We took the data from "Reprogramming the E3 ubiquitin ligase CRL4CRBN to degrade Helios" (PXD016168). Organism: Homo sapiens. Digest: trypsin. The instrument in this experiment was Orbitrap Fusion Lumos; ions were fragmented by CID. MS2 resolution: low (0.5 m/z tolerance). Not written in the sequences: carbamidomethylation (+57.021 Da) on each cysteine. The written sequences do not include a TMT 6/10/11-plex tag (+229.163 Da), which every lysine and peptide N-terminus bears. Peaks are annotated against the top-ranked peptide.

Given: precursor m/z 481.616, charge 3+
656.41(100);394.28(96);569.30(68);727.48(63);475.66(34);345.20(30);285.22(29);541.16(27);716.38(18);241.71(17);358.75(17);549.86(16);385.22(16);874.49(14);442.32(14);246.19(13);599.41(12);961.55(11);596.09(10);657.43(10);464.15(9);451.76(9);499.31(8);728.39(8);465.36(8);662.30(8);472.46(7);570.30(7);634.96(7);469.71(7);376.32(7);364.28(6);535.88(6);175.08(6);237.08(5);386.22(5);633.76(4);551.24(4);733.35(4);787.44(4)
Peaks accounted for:
mz,ion
175.08,y_1
241.71,y_4^2+
246.19,y_2
285.22,y_5^2+
345.20,y_3
358.75,y_6^2+
364.28,b_5^2+
385.22,y_7-H2O^2+
394.28,y_7^2+
442.32,b_2
451.76,y_8^2+
472.46,b_7-H2O^2+
475.66,precursor-H2O^3+
549.86,b_8^2+
551.24,y_5-H2O
569.30,y_5
570.30,y_5 M+1
599.41,b_9^2+
634.96,b_10^2+
656.41,b_4
657.43,b_4 M+1
716.38,y_6
727.48,b_5
728.39,b_5 M+1
787.44,y_7
874.49,b_6
961.55,b_7
Assignment: VLVDAFSHVAR
Assignment confidence: 0.99
Other contenders: none
PTMs: only the fixed ones
Calculated monoisotopic mass: 1441.8244 Da
Cleavages seen: 9 of 10
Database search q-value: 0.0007
Organism: Homo sapiens
Termini: one end was not made by the enzyme